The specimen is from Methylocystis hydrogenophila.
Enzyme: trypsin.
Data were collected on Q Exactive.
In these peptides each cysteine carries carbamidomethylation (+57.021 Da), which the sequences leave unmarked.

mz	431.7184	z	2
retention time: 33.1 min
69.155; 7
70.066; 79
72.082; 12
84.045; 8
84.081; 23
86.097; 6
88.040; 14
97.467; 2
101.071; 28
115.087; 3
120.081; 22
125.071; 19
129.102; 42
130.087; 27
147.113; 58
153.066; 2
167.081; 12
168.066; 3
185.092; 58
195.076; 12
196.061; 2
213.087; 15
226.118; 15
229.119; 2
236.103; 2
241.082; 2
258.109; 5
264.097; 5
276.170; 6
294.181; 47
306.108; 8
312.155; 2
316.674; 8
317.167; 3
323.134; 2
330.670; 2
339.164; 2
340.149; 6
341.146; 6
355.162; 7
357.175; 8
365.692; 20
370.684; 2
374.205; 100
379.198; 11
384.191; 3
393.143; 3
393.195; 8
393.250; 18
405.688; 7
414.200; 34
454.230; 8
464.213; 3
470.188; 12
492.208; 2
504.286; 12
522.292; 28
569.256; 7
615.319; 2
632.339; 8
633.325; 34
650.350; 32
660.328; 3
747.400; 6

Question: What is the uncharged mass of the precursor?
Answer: From (m/z − 1.00728) × 2 we get 861.422 Da.

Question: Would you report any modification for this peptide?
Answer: No, none to report.

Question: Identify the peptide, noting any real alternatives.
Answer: DPQEVFK (prob. 0.99)

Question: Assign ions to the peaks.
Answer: 70.07 -> imm P | 72.08 -> imm V | 84.05 -> imm E-18 | 84.08 -> imm K-17 | 88.04 -> a1 | 101.07 -> imm Q | 120.08 -> imm F | 129.10 -> y1-18 | 130.09 -> y1-17 | 147.11 -> y1 | 185.09 -> a2 | 195.08 -> b2-18 | 213.09 -> b2 | 226.12 -> int PQ | 229.12 -> int EV | 258.11 -> int QE | 276.17 -> y2-18 | 294.18 -> y2 | 316.67 -> y5-18^2 | 317.17 -> y5-17^2 | 323.13 -> b3-18 | 339.16 -> int QEV-18 | 341.15 -> b3 | 355.16 -> int PQE | 357.18 -> int QEV | 365.69 -> y6-17^2 | 374.21 -> y6^2 | 393.25 -> y3 | 454.23 -> int PQEV | 470.19 -> b4 | 504.29 -> y4-18 | 522.29 -> y4 | 569.26 -> b5 | 632.34 -> y5-18 | 633.33 -> y5-17 | 650.35 -> y5 | 747.40 -> y6

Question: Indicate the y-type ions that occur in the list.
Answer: y1, y2, y3, y4, y5 and y6.

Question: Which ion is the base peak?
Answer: m/z 374.205, ion y6^2, the last 6 residues (PQEVFK), charge 2+.

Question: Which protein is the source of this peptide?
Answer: Phasin (F7D13_12305, A0ABX6EJ18, Methylocystis rosea), residues 81 to 87 (not unique: other genes encoding it, 1).

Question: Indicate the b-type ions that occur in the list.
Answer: b2, b3, b4 and b5.